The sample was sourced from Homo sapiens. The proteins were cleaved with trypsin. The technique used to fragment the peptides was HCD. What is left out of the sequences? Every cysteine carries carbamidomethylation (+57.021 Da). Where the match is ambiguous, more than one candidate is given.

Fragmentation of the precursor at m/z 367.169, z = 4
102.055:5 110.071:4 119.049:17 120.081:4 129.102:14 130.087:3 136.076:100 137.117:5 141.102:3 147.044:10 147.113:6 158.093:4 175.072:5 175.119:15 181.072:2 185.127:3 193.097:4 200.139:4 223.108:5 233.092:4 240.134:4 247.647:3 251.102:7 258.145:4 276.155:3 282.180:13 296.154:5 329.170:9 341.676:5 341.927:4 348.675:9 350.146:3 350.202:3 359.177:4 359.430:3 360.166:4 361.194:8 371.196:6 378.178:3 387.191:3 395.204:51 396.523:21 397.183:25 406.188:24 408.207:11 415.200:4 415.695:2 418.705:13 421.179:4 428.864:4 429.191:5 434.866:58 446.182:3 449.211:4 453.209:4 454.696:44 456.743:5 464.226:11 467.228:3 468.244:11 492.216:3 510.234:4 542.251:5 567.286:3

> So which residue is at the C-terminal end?
Arginine, R.

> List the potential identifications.
YDSDRYRDGYR (99%)

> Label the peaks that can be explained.
immonium Y: 136.08
y1-NH3: 158.09
y1: 175.12
a2: 251.10
y7^3: 329.17
y3-NH3: 378.18
y3: 395.20
y9^3: 396.52
y6^2: 415.20
y10^3: 434.87
y4-H2O: 492.22
y4: 510.23
y8-NH3^2: 542.25